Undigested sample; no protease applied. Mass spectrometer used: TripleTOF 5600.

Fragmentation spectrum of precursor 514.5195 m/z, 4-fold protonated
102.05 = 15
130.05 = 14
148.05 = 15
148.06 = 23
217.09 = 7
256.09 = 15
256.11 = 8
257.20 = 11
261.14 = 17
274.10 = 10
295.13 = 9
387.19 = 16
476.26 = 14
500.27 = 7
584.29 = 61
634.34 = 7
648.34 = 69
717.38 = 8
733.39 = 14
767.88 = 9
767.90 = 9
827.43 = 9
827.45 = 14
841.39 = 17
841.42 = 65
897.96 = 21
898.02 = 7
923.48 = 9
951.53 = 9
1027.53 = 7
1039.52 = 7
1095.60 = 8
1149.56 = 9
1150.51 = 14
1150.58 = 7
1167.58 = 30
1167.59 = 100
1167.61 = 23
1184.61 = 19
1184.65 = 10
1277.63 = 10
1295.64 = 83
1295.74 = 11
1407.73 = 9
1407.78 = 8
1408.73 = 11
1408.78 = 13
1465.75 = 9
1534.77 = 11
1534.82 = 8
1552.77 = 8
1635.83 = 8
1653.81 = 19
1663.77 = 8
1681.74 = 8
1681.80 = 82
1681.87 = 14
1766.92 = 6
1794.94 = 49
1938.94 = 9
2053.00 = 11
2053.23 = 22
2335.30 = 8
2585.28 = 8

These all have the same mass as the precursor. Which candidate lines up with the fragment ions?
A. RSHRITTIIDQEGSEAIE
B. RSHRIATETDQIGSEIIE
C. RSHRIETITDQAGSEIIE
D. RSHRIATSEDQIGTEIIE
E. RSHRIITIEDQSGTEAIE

The answer is RSHRIATETDQIGSEIIE, option B.

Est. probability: 0.99
Peak assignments:
b10	1167.59
b11	1295.64
b15	1681.80
b11²⁺	648.34
b15²⁺	841.42
b10²⁺	584.29
b16	1794.94
y1	148.06
b16²⁺	897.96
a15	1653.81
y2	261.14
internal-IGSE	387.19
internal-GSE-H2O	256.09
immonium E	102.05
b13²⁺	733.39
y1-H2O	130.05
b8²⁺	476.26
b14-H2O	1534.77
b12	1408.73
internal-GSE	274.10
b11-H2O	1277.63
b13	1465.75
b8	951.53
b14-H2O²⁺	767.90
b10-H2O	1149.56
b14	1552.77
b15-H2O	1663.77
b10-NH3	1150.58
a16	1766.92